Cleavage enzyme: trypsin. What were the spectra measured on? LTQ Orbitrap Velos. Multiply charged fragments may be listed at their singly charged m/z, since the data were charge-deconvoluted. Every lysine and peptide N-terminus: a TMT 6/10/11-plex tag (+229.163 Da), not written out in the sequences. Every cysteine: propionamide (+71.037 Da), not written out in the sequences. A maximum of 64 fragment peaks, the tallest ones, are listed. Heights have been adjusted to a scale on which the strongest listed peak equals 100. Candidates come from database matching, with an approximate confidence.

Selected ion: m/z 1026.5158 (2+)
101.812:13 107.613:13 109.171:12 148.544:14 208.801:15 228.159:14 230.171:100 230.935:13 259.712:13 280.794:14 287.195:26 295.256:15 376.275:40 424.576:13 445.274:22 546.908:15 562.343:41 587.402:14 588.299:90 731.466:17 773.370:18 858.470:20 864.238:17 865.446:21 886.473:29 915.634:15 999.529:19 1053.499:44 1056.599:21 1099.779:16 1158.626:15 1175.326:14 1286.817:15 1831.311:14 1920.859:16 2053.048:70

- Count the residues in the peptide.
  Residue count: 14.

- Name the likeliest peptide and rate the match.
  GWDQGLLGMCEGEK
ID confidence: confident

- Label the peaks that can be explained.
  230.171	whole tag
588.299	b3
1053.499	y7
562.343	y3
376.275	y1
886.473	b6
287.195	b1
445.274	a2
858.470	a6
999.529	b7
773.370	b5

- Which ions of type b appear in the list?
  b1, b3, b5, b6 and b7.

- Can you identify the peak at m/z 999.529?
  That peak, m/z 999.529, is b7: the first 7 residues (GWDQGLL), charge 1+.